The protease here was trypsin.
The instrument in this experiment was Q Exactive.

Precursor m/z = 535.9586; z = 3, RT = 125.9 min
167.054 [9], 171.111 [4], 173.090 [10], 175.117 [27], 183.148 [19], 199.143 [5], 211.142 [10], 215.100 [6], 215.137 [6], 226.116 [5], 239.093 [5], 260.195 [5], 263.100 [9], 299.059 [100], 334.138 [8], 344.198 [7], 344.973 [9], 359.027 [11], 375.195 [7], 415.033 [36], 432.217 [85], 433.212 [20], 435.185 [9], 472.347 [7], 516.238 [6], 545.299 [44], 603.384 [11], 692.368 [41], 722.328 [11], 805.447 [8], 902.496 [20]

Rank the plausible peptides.
* TAFDVVAPLFLGAER, 99%

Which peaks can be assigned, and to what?
ion	m/z
y_1	175.117
y_3	375.195
y_4	432.217
y_5	545.299
y_6	692.368
y_7	805.447
y_8	902.496
b_2	173.090
b_4	435.185
b_5-H2O	516.238
int. VA	171.111
int. PL-CO	183.148
int. VV	199.143
int. PL	211.142
int. DV	215.100
int. FD	263.100
int. AFD	334.138

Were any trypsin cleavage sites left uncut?
No missed sites.